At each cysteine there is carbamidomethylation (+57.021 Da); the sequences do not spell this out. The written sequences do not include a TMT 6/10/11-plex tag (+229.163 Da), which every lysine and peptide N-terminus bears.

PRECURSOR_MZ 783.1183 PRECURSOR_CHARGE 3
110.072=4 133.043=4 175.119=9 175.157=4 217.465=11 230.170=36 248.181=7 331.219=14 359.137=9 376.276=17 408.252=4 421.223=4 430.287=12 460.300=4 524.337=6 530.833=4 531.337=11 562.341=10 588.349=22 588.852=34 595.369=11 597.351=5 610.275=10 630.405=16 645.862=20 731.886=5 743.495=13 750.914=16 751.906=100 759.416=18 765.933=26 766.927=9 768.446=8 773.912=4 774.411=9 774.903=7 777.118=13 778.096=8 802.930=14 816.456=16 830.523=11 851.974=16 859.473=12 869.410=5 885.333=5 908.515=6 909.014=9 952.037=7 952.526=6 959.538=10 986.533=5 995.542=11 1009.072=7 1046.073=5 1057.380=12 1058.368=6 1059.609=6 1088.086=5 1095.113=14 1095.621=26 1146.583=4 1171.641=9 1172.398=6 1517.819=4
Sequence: TVTVISPEDEQKGEK (confidence 0.99)
Theoretical neutral mass: 2346.3251 Da
Precursor mass error: +3.4 ppm
Intensity explained: 39%
Bonds covered: 11 of 14
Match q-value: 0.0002
Organism: Rattus norvegicus
Neutral mass: 2346.333 Da
Stretches of unproven order: P7-D9, G13-E14
Labelled peaks:
mz,ion
230.170,cleaved tag
331.219,b1
376.276,y1
430.287,b2
460.300,y4++
524.337,y5++
531.337,b3
562.341,y3
588.852,y6++
630.405,b4
743.495,b5
750.914,y9-NH3++
759.416,y9++
777.118,prec-H2O+++
802.930,y10++
830.523,b6
859.473,y11++
909.014,y12++
959.538,y13++
986.533,b14++
1009.072,y14++
1171.641,b9
1517.819,y9

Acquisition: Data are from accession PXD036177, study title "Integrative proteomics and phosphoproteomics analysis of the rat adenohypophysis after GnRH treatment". Sample source (organism): Rattus norvegicus. The sample: material: adenohypophysis; multiplexed conditions: negative control and GnRH (gonadorelin) treated. Enzyme used for proteolysis: trypsin. The instrument in this experiment was Q Exactive HF; ions were fragmented by HCD.